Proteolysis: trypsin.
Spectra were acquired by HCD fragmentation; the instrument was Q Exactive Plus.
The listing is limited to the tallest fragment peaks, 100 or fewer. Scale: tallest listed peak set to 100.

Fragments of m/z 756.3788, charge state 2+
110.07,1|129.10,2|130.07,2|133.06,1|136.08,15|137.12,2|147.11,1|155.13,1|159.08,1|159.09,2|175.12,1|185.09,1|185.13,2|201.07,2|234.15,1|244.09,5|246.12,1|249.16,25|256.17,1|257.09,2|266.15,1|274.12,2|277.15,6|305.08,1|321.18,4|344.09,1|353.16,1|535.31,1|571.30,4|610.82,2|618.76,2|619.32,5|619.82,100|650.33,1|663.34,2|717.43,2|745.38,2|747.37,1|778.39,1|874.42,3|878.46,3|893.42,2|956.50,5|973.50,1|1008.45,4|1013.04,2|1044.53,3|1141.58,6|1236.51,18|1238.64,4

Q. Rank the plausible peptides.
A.
1. WSPPAVEGETTTTK(+8) (0.99)

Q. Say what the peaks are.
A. 155.13 -> y1 | 256.17 -> y2 | 745.38 -> y7 | 874.42 -> y8 | 973.50 -> y9 | 1044.53 -> y10 | 1141.58 -> y11 | 571.30 -> y11^2+ | 1238.64 -> y12 | 619.82 -> y12^2+ | 663.34 -> y13^2+ | 274.12 -> b2 | 137.12 -> y1-18 | 610.82 -> y12-18^2+ | 353.16 -> b3-18 | 246.12 -> a2 | 747.37 -> p-18^2+ | 185.09 -> internal SP | 266.15 -> internal PPA | 159.09 -> immonium W

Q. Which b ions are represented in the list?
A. b2.

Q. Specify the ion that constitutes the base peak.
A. The peak at m/z 619.82 is the ion y12^2+, which here means the last 12 residues (PPAVEGETTTTK), charge 2+.